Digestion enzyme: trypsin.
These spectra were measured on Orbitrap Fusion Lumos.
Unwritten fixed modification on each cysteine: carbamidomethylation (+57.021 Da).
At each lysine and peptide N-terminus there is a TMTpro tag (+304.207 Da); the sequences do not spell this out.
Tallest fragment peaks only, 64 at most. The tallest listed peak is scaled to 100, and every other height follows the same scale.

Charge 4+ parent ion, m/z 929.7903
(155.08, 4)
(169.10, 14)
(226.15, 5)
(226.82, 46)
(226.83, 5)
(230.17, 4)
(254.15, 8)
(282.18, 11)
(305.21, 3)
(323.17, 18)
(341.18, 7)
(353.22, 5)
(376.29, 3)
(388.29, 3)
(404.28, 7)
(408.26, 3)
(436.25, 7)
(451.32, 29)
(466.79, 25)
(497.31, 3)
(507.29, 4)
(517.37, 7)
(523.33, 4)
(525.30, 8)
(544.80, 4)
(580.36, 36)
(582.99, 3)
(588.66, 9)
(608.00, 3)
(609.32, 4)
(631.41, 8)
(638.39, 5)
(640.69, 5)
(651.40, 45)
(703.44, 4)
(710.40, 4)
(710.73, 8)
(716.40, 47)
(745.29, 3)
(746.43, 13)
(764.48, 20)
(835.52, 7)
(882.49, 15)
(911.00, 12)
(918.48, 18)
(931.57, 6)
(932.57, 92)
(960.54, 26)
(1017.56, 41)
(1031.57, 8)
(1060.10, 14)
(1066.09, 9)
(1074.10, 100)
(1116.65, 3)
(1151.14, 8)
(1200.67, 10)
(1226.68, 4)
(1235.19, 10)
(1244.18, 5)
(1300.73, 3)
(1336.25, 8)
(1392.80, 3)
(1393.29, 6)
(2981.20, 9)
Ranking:
* VLNN[Deamidated]GDLGENKGVNLPGVSIALPALAEK, firm
PTMs: deamidation on N4; Bond coverage: 22 of 27; Order not shown by the fragments: G5-D6, G8-K11, P16-G17
Peaks accounted for:
ion	m/z
internal PG	155.08
internal PA	169.10
internal PGV	254.15
internal ALP	282.18
whole tag	305.21
internal PGVS	341.18
internal ALPA	353.22
a1+	376.29
b1+	404.28
y1+	451.32
y6++	466.79
b2+	517.37
y7++	523.33
internal PGVSIA	525.30
y2+	580.36
b3+	631.41
y3+	651.40
internal NKGV	703.44
b4+	746.43
y4+	764.48
y5+	835.52
b11++	882.49
b12++	911.00
b6+	918.48
y6+	932.57
b13++	960.54
b14++	1017.56
b7+	1031.57
b15++	1074.10
b17++	1151.14
b18++	1200.67
b19-H2O++	1235.19
b19++	1244.18
b20++	1300.73
b21++	1336.25